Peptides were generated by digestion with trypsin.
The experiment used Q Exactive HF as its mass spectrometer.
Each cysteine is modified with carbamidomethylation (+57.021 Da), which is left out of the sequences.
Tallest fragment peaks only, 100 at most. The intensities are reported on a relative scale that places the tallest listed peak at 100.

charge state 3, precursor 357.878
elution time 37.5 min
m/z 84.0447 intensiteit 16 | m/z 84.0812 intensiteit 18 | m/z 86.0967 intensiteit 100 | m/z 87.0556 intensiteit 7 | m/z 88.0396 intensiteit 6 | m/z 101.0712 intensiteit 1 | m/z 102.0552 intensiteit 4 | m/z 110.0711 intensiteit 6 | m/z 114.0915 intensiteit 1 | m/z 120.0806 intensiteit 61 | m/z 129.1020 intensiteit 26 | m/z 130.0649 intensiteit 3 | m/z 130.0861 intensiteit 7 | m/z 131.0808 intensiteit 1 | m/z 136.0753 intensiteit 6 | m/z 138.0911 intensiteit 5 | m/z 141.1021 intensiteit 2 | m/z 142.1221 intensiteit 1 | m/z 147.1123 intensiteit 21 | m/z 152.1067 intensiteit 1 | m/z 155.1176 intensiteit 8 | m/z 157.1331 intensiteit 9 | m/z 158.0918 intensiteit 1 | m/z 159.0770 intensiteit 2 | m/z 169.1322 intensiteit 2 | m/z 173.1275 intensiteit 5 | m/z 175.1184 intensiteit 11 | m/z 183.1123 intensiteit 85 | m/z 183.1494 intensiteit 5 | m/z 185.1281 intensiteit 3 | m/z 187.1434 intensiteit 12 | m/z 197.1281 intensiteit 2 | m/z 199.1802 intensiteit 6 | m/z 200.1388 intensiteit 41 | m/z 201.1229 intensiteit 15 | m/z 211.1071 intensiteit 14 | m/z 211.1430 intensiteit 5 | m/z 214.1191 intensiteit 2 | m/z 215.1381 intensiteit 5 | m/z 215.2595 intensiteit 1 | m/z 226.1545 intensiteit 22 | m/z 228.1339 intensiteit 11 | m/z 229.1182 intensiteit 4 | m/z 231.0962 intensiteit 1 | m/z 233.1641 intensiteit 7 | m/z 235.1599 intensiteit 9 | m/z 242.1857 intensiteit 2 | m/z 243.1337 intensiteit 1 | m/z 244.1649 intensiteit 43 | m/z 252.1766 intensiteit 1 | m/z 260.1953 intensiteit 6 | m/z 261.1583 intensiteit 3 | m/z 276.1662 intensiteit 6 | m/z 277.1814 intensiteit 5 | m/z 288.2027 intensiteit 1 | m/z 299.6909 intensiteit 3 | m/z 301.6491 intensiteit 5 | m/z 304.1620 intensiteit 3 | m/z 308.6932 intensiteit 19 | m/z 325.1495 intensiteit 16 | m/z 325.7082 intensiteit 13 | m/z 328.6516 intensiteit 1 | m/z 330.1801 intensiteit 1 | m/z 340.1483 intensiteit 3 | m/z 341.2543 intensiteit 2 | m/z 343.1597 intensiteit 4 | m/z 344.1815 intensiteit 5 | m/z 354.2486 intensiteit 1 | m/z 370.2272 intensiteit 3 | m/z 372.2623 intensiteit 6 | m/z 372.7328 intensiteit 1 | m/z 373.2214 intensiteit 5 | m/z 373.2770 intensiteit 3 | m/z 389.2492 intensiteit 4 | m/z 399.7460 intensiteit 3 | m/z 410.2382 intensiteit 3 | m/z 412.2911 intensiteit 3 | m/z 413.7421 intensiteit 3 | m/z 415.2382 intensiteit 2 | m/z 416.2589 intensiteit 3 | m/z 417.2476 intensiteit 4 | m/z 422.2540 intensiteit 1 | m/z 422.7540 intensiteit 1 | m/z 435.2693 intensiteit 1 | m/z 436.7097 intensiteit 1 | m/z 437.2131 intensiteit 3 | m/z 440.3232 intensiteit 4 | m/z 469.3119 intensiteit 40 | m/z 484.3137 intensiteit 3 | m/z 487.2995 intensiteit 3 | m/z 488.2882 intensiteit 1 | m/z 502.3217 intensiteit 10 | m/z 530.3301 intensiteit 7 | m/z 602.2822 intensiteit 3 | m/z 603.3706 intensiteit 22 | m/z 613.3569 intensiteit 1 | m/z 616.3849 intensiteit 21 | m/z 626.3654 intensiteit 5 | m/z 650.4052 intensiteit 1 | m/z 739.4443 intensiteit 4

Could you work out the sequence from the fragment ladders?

Since the precursor at m/z 357.878 has charge 3+, its neutral mass is 1070.612 Da.

Here is the y series, read from the C-terminus and starting from water plus a proton (19.018):
y1 147.1123: +128.0945 = K
y2 244.1649: +97.0526 = P
y3 372.2623: +128.0974 = K
y4 469.3119: +97.0496 = P
y5 616.3849: +147.0730 = F
From the end of the y ladder to the whole peptide (MH+): 455.23 = an unresolved gap

b ions read from the N-terminal end; the starting point is a proton (1.007):
b2 229.1182: +228.1109 = tentatively D + L/I, or E + V, or M + P, order unknown
b3 343.1597: +114.0415 = N

b 343.1597 plus y 616.3849 differs from the neutral mass plus two protons by 113.08 = L/I

From these steps alone: <gap 228.1109>NLFPKPK. L is written for L/I.

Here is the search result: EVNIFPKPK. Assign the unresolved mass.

- EV: calculated 228.111, observed 228.1109
Total: 1070.612 Da calculated, 1070.612 Da from the precursor.

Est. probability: 99%
Ion assignments:
immonium E-H2O	84.0447
immonium K-NH3	84.0812
immonium L/I	86.0967
immonium N	87.0556
a1+	102.0552
immonium F	120.0806
y1-H2O+	129.1020
y1-NH3+	130.0861
y1+	147.1123
internal NI-CO	200.1388
a2+	201.1229
b2-H2O+	211.1071
internal VN	214.1191
y2-H2O+	226.1545
internal NI	228.1339
b2+	229.1182
internal IF-CO	233.1641
y4++	235.1599
y2+	244.1649
internal IF	261.1583
y5++	308.6932
b3-H2O+	325.1495
b3+	343.1597
y3-H2O+	354.2486
y3+	372.2623
internal FPK	373.2214
y7-NH3++	413.7421
y7++	422.2540
y7++ 13C	422.7540
y4+	469.3119
y5+	616.3849